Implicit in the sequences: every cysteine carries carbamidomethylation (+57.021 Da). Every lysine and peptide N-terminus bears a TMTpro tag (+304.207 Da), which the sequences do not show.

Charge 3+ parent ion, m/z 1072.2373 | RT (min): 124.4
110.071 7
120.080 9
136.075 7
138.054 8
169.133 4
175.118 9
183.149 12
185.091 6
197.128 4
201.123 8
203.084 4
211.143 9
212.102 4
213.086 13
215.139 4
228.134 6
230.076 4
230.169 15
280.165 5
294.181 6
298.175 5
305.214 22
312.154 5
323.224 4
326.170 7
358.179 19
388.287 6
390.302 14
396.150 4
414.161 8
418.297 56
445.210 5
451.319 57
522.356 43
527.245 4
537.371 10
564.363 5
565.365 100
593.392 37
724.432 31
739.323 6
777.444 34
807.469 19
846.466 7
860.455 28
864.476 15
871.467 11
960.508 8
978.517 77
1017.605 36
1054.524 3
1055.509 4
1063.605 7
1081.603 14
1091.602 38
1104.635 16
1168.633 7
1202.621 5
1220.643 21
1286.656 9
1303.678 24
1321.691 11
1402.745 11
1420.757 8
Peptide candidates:
* LFPDSNLETVLNNDGLSPLM[+15.9949]MAAK 98%
Calculated mass: 3213.6911 Da | Intensity explained: 85% | From protein: Transient receptor potential cation channel subfamily V member 4 (Trpv4, Q9EPK8) | Protein's organism: Mus musculus | Observed mass: 3213.690 Da | Residues whose order the peaks leave open: P3-D4, L11-L16, P18-L19
Fragment annotation: 451.319: y1, 522.356: y2, 593.392: y3, 724.432: y4, 871.467: y5, 1081.603: y7, 1168.633: y8, 418.297: b1, 565.365: b2, 777.444: b4, 864.476: b5, 978.517: b6, 1091.602: b7, 1220.643: b8, 1321.691: b9, 1420.757: b10, 807.469: y5-CH4SO, 1017.605: y7-CH4SO, 1104.635: y8-CH4SO, 846.466: b5-H2O, 960.508: b6-H2O, 1303.678: b9-H2O, 1402.745: b10-H2O, 390.302: a1, 537.371: a2, 1063.605: a7, 183.149: internal-PL-CO, 185.091: internal-SP, 201.123: internal-TV, 203.084: internal-MA, 211.143: internal-PL, 213.086: internal-PD, 228.134: internal-NL, 230.076: internal-ND, 280.165: internal-LSP-H2O, 298.175: internal-LSP, 358.179: internal-PLM[+15.9949], 414.161: internal-PDSN, 445.210: internal-SPLM[+15.9949], 527.245: internal-PDSNL, 120.080: imm(F), 305.214: cleaved tag

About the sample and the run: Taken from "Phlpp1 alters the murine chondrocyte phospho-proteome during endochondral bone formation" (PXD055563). Organism of origin: Mus musculus. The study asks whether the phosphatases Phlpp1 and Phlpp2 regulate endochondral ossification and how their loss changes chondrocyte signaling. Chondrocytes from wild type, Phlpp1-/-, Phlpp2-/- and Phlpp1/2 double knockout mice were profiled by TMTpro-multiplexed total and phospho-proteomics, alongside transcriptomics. Conditions of this sample: material: chondrocytes; extract: total protein (unenriched); fraction: 11. The protease here was trypsin. The mass spectrometer was Orbitrap Fusion Lumos.